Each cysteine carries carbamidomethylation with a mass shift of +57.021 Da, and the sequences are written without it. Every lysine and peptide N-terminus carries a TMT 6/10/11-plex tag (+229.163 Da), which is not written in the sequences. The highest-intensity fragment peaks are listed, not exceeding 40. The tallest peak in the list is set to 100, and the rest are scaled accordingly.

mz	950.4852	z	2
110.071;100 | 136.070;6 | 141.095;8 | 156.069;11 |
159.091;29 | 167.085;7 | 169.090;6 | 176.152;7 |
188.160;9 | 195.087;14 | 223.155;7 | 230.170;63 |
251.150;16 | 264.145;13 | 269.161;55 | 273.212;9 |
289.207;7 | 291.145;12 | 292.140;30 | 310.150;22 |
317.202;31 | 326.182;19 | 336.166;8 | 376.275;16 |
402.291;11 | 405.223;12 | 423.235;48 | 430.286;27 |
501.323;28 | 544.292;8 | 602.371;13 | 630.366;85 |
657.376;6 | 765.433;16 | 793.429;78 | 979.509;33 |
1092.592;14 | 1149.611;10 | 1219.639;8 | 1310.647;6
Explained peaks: 110.071 is immonium H | 630.366 is b4+ | 793.429 is b5+ | 230.170 is tag ion | 269.161 is y2+ | 423.235 is y4+ | 979.509 is b6+ | 317.202 is b1+ | 292.140 is int PGH | 159.091 is immonium W | 501.323 is b3+ | 430.286 is b2+ | 326.182 is y3+ | 765.433 is a5+ | 251.150 is y2-H2O+ | 195.087 is int GH | 1092.592 is b7+ | 602.371 is a4+ | 405.223 is y4-H2O+ | 402.291 is a2+ | 1149.611 is b8+ | 289.207 is a1+
Candidate: SIAQ[Deamidated]YWLGCPAPGHL, probability 0.99
Modifications: deamidation on Q4; Elemental formula: C85[13C]4H131N20[15N]O23S; Intensity explained: 82%; Bonds covered: 11 of 14; Species: Homo sapiens; Precursor neutral mass: 1898.956 Da

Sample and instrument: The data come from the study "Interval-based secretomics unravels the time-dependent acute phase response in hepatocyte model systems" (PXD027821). Sample source (organism): Homo sapiens. Sample details: material: secretome (cell culture supernatant). Enzyme used for proteolysis: trypsin. The peptides were measured on Q Exactive.